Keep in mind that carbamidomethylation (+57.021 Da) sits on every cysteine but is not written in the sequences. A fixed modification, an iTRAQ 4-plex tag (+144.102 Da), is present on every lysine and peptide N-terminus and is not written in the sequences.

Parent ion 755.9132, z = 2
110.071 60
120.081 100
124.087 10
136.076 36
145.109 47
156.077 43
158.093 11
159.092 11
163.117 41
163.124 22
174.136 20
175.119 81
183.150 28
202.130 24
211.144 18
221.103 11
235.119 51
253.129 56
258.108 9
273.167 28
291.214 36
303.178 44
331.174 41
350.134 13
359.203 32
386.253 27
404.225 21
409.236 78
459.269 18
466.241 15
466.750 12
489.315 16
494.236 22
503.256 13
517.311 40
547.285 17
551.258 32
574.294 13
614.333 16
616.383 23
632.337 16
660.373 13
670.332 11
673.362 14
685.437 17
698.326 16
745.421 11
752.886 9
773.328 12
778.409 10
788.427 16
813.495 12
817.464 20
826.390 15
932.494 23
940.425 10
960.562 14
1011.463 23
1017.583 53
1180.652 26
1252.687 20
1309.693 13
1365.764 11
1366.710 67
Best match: GEYGFQNAILVR
Confidence: low, 50%
Next best: GEYGFQNALIVR, low, 50%
The I/L forms fit the peaks equally well.
Measured neutral mass: 1509.812 Da
Labelled peaks under the best match:
175.119 → y1 +R
685.437 → y6
813.495 → y7 +Q
960.562 → y8 +F
1017.583 → y9 +G
1180.652 → y10 +Y
1309.693 → y11 +E
202.130 → b1 +G
331.174 → b2 +E
494.236 → b3 +Y
551.258 → b4 +G
698.326 → b5 +F
826.390 → b6 +Q
940.425 → b7 +N
1011.463 → b8 +A
158.093 → y1-NH3
174.136 → a1
303.178 → a2
466.241 → a3
670.332 → a5
350.134 → internal EYG
120.081 → F immonium
136.076 → Y immonium
145.109 → cleaved tag

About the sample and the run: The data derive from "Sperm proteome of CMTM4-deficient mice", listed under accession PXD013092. Sampled organism(s): Mus musculus. Sample conditions: material: sperm; itraq mix: Cmtm4 knockout and wild type. Protease used: trypsin. The instrument was Q Exactive.